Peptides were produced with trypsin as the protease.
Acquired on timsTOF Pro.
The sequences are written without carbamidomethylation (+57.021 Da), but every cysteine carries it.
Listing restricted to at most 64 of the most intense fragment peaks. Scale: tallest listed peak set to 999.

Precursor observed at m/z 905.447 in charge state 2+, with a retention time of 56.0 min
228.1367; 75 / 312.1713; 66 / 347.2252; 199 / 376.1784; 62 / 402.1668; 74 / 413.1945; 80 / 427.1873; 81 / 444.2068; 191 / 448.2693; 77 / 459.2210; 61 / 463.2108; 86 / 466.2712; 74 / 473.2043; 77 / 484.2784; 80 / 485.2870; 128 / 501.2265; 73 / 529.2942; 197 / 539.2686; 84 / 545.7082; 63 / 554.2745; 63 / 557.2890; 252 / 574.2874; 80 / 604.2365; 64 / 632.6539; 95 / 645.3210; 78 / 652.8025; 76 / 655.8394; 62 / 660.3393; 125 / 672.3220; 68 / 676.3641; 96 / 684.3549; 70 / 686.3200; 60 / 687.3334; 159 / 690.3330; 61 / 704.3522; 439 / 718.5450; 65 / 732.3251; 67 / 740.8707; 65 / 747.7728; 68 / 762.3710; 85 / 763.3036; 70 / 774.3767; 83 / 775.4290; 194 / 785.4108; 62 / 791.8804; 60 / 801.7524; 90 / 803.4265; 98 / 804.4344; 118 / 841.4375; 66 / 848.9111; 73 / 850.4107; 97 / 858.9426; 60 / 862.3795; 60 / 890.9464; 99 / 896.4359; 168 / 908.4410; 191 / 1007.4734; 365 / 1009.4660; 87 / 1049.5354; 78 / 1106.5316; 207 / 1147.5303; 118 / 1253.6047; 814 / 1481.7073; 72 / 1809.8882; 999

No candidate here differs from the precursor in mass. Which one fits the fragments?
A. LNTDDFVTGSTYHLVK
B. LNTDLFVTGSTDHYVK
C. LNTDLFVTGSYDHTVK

C fits best. Ion types: b and y; matched: 5 for A, 12 for B and 14 for C.

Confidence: 99%
Peak annotations: {"1809.8882": "parent", "1253.6047": "y11", "704.3522": "b6", "1007.4734": "y9", "557.2890": "b5", "1106.5316": "y10", "347.2252": "y3", "529.2942": "a5", "775.4290": "a7", "444.2068": "b4", "896.4359": "parent-H2O²⁺", "687.3334": "b6-NH3", "803.4265": "b7", "676.3641": "a6", "762.3710": "y6", "539.2686": "b5-H2O", "427.1873": "b4-NH3", "484.2784": "y4", "228.1367": "b2", "466.2712": "y4-H2O", "848.9111": "y15²⁺", "1481.7073": "y13", "732.3251": "b13²⁺", "785.4108": "b7-H2O", "791.8804": "y14²⁺"}